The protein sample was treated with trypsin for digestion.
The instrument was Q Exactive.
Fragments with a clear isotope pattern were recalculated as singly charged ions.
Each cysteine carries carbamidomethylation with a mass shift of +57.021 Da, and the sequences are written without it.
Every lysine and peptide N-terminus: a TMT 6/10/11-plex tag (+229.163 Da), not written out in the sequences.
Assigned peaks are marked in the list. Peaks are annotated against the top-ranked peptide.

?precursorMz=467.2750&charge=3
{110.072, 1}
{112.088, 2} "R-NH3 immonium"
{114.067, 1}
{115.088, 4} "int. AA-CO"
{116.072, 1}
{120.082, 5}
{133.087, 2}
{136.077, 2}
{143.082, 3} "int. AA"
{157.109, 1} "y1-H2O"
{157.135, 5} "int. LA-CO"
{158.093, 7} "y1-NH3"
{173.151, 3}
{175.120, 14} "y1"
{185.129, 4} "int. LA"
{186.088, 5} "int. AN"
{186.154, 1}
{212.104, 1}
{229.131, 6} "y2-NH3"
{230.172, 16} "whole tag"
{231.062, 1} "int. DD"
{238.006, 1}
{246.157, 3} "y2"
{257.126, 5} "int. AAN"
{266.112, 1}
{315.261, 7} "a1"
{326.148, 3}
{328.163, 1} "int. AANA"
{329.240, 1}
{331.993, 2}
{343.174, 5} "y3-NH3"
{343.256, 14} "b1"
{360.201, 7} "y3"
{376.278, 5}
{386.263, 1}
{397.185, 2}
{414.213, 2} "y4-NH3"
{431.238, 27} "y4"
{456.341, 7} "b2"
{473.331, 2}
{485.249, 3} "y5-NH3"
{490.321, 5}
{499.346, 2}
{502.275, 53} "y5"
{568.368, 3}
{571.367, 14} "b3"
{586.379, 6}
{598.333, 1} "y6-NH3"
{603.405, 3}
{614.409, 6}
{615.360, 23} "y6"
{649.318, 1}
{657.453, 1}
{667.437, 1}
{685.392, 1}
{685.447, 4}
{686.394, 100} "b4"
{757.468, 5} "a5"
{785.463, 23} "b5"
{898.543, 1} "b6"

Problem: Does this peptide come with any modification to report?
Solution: Negative.

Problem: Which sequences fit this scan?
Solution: IIDDVLAANAR (prob. 0.99)

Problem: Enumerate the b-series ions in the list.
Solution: b1, b2, b3, b4, b5 and b6.

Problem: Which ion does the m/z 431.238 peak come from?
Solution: m/z 431.238 = y4; the last 4 residues (ANAR), charge 1+.

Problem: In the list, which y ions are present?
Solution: y1, y2, y3, y4, y5 and y6.